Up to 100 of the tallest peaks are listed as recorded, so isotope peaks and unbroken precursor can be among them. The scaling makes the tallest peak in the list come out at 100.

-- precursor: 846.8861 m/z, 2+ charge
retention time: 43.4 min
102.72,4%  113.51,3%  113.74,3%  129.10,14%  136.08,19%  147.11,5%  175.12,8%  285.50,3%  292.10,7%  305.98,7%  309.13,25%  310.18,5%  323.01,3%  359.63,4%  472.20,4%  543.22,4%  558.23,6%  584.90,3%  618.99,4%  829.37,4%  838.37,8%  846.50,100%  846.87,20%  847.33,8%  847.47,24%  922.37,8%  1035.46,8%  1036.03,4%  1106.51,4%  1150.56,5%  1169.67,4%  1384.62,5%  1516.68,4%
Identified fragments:
- y1+, 147.11
- y2+, 310.18
- y9+, 1150.56
- y11+, 1384.62
- b2+, 309.13
- b3+, 472.20
- b7+, 922.37
- b8+, 1035.46
- y1-H2O+, 129.10
- b2-NH3+, 292.10
- parent-NH3++, 838.37
- immonium Y, 136.08
Best match: NH[+57.0215]YASEYIYNAYK
Chance of being right: 60%
Competing matches: [+57.0215]-NHYASEYIYNAYK, 15%; other, 25%

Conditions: Source species: Clostridioides difficile 630. Spore protein pellets in 8 M urea/100 mM NH4HCO3, sonicated, reduced (TCEP), alkylated (iodoacetamide), digested with Lys-C then trypsin, C18 desalted; nLC-1000 coupled to Q Exactive HF, DDA. Experimental condition: strain: 630; material: spores; extract: total spore proteins, urea 8 M. Digestion enzyme: trypsin. MS/MS on Q Exactive HF, fragmentation by HCD.